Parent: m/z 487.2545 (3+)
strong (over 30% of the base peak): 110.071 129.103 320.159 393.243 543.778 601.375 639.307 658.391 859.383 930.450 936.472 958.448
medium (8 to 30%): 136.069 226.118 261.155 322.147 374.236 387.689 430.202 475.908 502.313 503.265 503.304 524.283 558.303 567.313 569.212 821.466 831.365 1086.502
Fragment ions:
* 261.155 = y2
* 374.236 = y3
* 601.375 = y5
* 658.391 = y6
* 821.466 = y7
* 936.472 = y8
* 393.243 = b3
* 524.283 = b4
* 639.307 = b5
* 320.159 = b5 2+
* 859.383 = b7
* 430.202 = b7 2+
* 958.448 = b8
* 1086.502 = b9
* 129.103 = y1-H2O
* 110.071 = imm H
Proposed peptide: VRHMDYGVQINK [99%]
Backbone bonds with an ion: 8 of 11 | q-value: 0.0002 | Source protein: Ribonucleoside-diphosphate reductase 1 subunit alpha (nrdA, P00452) | Protein's organism: Escherichia coli | Neutral mass: 1458.742 Da

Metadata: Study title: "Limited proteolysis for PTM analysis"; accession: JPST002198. The protein sample was treated with trypsin for digestion. The measurements were made on TripleTOF 5600.